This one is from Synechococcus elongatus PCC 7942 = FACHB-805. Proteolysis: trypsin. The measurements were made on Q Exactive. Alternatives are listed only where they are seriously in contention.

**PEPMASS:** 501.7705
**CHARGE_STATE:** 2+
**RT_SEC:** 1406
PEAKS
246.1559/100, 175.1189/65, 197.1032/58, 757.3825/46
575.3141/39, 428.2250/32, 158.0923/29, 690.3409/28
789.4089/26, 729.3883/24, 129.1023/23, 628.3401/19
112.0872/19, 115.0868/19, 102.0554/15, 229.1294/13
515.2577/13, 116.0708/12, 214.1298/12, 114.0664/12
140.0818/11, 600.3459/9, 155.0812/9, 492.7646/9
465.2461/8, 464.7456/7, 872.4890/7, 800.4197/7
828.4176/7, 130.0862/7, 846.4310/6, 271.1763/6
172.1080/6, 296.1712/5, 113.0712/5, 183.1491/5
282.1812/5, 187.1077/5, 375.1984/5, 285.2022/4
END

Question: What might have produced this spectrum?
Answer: GRVDSLEAR
Posterior probability: 99%
Lower-ranked matches: nothing close

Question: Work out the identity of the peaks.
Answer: 102.0554 imm(E), 112.0872 imm(R-NH3), 158.0923 y1-NH3, 175.1189 y1, 197.1032 b2-NH3, 214.1298 b2, 229.1294 y2-NH3, 246.1559 y2, 285.2022 a3, 296.1712 b3-NH3, 375.1984 y3, 428.2250 b4, 464.7456 y8-NH3²⁺, 465.2461 y8-NH3²⁺ M+1, 492.7646 precursor-H2O²⁺, 515.2577 b5, 575.3141 y5, 600.3459 a6, 628.3401 b6, 690.3409 y6, 729.3883 a7, 757.3825 b7, 789.4089 y7, 800.4197 a8, 828.4176 b8

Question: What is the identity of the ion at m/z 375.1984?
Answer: For m/z 375.1984, the assignment is y3: the last 3 residues (EAR), charge 1+.

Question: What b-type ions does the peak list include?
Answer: b2, b4, b5, b6, b7 and b8.

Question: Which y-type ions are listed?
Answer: y1, y2, y3, y5, y6 and y7.